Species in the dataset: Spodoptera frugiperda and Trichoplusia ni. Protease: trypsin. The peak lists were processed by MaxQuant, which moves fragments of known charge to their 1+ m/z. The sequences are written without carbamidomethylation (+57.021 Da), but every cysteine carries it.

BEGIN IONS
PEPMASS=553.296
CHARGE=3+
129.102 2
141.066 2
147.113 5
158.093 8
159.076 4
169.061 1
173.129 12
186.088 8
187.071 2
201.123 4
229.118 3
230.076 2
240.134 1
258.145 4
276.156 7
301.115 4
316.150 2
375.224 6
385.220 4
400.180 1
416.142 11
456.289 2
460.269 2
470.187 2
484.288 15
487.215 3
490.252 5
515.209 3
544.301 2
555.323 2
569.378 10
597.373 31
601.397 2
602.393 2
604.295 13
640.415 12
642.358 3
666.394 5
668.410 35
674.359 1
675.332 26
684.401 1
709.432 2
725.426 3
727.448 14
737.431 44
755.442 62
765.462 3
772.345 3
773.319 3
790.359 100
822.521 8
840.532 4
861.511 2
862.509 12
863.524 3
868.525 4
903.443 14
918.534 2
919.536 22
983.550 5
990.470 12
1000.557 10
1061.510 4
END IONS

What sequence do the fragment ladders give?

The precursor m/z of 553.296 at charge 3+ translates to a neutral mass of 1656.866 Da.

y ions read from the C-terminal end; the starting point is water plus a proton (19.018):
y1 147.113: +128.095 = K
y2 276.156: +129.043 = E
y3 375.224: +99.068 = V
y4 490.252: +115.028 = D
y5 604.295: +114.043 = N
y6 675.332: +71.037 = A
y7 790.359: +115.027 = D
y8 903.443: +113.084 = L/I
y9 990.470: +87.027 = S
y10 1061.510: +71.040 = A
The last y ion falls 596.36 short of MH+, which corresponds to a gap, not read here

b ladder as read from the N-terminus, with a proton (1.007) as the base:
b? 385.220: +384.213 = a gap, not read here
b? 484.288: +99.068 = V
b? 597.373: +113.085 = L/I
b? 668.410: +71.037 = A
b? 755.442: +87.032 = S
b? 868.525: +113.083 = L/I
b? 983.550: +115.025 = D

The steps fix {384.213}VLASLDANDVEK, where a mass stands for residues that they leave open. Leu and Ile weigh the same, so both are written L.

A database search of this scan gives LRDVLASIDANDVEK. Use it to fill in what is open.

The gap of 384.213 is LRD, calculated 384.212.
Whole peptide: calculated 1656.868 Da, measured 1656.866.

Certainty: 0.99
Peak identities: 129.102 y1-H2O | 141.066 int(AS-H2O) | 147.113 y1 | 158.093 int(AN-CO) | 159.076 int(AS) | 173.129 int(SI-CO) | 186.088 int(AN) | 187.071 int(DA) | 201.123 int(SI) | 229.118 int(ID) | 230.076 int(ND) | 258.145 y2-H2O | 276.156 y2 | 301.115 int(DAN) | 316.150 int(SID) | 375.224 y3 | 385.220 b3 | 400.180 int(ANDV) | 416.142 int(DAND) | 484.288 b4 | 490.252 y4 | 569.378 a5 | 597.373 b5 | 604.295 y5 | 640.415 a6 | 668.410 b6 | 675.332 y6 | 727.448 a7 | 737.431 b7-H2O | 755.442 b7 | 772.345 y7-H2O | 790.359 y7 | 840.532 a8 | 868.525 b8 | 903.443 y8 | 983.550 b9 | 990.470 y9 | 1061.510 y10